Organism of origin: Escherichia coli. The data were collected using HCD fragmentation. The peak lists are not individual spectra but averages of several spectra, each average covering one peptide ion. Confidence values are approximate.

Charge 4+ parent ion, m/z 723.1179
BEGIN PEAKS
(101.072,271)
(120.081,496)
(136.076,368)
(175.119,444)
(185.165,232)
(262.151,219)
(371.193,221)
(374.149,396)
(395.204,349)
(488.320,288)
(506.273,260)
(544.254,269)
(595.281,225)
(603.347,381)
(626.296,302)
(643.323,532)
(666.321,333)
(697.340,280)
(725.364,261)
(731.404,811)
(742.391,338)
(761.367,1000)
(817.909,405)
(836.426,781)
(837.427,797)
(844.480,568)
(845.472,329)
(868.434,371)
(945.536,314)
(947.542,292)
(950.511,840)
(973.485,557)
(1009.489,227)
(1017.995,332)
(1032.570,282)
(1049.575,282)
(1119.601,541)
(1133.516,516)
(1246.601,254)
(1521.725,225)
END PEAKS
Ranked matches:
1. MNQVAVVIGGGQTLGAFLC(cam)HGLAAEGYR | confident, 99%
Modifications: carbamidomethylation on C19
Formula: C126H201N37O37S2
Share of listed intensity explained: 62%
Bond coverage: 17 of 27
Source protein: Sorbitol-6-phosphate 2-dehydrogenase (srlD, P05707)
Residues whose order the peaks leave open: M1-Q3, V4-A5, G9-Q12, G15-A16, G21-L22, A24-E25, G26-Y27
Peak assignments: 175.119 y1 +R, 395.204 y3 +GY, 595.281 y5 +AE, 666.321 y6 +A, 836.426 y8 +GL, 973.485 y9 +H, 1133.516 y10 +C(cam), 1246.601 y11 +L, 697.340 y12 2+ +F, 1521.725 y14 +GA, 761.367 y14 2+, 817.909 y15 2+ +L, 868.434 y16 2+ +T, 1017.995 y20 2+, 374.149 b3 +MNQ, 544.254 b5 +VA, 643.323 b6 +V, 742.391 b7 +V, 626.296 b6-NH3, 725.364 b7-NH3, 101.072 immonium Q, 120.081 immonium F, 136.076 immonium Y, 837.427 y8 iso1